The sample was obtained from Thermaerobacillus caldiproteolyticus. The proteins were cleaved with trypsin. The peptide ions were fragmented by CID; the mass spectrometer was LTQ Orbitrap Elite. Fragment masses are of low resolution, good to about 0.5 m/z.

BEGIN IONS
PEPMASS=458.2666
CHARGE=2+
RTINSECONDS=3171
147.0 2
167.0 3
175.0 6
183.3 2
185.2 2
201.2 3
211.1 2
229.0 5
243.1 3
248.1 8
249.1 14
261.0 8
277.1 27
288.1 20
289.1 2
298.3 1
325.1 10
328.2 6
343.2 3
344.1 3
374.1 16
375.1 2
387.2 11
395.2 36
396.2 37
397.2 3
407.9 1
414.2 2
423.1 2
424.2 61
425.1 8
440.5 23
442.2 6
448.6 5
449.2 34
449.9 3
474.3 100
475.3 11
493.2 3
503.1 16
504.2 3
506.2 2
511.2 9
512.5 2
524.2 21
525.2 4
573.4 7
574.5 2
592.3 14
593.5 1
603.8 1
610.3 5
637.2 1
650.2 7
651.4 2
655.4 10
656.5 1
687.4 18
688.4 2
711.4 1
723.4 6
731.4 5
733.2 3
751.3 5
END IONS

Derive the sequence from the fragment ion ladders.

Given a precursor m/z of 458.2666 and a charge of 2+, the neutral mass equals 914.519 Da.

y ladder, starting at 19.018 for water plus a proton, read from the C-terminus:
y1 175.0: +156.0 = R
y2 288.1: +113.1 = L/I
y3 387.2: +99.1 = V
y4 474.3: +87.1 = S
y5 573.4: +99.1 = V
y6 687.4: +114.0 = N
The last y ion falls 228.1 short of MH+, which corresponds to a gap (could be D + L/I, or E + V, or M + P, or N + N, in either order)

b ladder as read from the N-terminus, with a proton (1.007) as the base:
b2 229.0: +228.0 = a gap (could be D + L/I, or E + V, or M + P, or N + N, in either order)
b3 343.2: +114.2 = N
b4 442.2: +99.0 = V

Putting the steps together: <gap 228.0>NVSVLR. This is not a full sequence. Leu and Ile weigh the same, so both are written L.

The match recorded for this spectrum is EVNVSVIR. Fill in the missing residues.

EV weighs 228.111, for the gap of 228.0.
Calculated mass 914.519 Da; observed 914.519 Da.

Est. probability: 0.99
Peak annotations: y1 = 175.0; y2 = 288.1; y3 = 387.2; y4 = 474.3; y5 = 573.4; y6 = 687.4; b2 = 229.0; b3 = 343.2; b4 = 442.2; b3-H2O = 325.1; b4-H2O = 424.2; b5-H2O = 511.2; b6-H2O = 610.3; b7-H2O = 723.4; a2 = 201.2; p-H2O^2+ = 449.2; b4-H2O isotope = 425.1; y4 isotope = 475.3; y5 isotope = 574.5; y6 isotope = 688.4